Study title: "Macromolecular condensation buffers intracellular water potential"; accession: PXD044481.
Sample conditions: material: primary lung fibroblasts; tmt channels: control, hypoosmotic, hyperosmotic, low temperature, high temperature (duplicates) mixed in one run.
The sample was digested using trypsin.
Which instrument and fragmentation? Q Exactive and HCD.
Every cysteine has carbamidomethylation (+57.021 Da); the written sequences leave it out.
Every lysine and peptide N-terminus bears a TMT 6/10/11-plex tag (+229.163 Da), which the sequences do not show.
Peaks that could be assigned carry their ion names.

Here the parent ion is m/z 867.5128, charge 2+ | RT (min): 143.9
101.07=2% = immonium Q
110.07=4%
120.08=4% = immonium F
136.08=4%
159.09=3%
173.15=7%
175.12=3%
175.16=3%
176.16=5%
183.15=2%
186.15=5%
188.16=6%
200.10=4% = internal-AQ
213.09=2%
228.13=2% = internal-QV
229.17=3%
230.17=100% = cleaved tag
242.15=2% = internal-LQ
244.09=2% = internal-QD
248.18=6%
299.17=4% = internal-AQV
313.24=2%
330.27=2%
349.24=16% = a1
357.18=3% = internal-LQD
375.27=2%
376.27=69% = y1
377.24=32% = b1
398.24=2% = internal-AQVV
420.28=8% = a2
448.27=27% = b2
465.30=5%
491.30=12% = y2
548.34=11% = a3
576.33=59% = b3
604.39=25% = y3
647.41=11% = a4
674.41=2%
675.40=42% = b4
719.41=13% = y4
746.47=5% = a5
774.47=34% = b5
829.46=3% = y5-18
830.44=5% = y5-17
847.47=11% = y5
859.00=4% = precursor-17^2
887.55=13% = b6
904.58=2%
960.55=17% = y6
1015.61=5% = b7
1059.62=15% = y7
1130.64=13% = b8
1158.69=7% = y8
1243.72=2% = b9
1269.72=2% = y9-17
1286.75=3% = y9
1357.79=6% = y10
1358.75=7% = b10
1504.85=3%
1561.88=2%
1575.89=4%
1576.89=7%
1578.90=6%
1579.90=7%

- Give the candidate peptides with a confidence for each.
  - FAQVVLQDLDK [99%]

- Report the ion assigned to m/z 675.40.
  The identity of the m/z 675.40 peak is b4: the first 4 residues (FAQV), charge 1+.